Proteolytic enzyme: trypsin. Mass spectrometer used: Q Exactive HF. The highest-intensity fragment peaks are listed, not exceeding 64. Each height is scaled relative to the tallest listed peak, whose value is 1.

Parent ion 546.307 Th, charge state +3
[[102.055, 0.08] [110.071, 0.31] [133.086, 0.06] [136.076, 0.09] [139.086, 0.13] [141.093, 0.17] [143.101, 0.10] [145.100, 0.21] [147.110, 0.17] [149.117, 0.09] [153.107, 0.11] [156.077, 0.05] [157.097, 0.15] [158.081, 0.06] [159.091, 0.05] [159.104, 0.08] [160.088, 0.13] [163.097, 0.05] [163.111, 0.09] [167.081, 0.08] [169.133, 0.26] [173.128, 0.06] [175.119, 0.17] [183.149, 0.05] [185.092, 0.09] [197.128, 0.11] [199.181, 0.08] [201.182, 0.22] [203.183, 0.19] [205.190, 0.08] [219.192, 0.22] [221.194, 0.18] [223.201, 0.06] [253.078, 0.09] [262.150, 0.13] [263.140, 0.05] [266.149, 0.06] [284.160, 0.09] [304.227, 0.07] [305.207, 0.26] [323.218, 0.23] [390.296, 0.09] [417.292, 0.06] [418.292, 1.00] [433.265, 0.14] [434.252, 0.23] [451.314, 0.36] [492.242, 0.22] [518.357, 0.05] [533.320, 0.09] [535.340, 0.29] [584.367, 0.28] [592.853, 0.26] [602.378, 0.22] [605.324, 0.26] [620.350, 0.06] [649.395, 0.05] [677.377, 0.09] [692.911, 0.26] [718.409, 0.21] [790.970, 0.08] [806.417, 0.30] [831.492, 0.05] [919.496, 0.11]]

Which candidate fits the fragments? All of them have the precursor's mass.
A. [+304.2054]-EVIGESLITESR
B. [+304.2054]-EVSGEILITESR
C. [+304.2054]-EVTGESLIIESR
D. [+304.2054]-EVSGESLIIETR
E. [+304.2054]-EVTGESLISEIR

Chosen: B ([+304.2054]-EVSGEILITESR).

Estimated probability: 0.99
Peak assignments: Imm-E = 102.055; y1 = 175.119; y2 = 262.150; b1 = 434.252; y4 = 492.242; b2 = 533.320; y5 = 605.324; b3 = 620.350; b4 = 677.377; y6 = 718.409; b5 = 806.417; y7 = 831.492; b6 = 919.496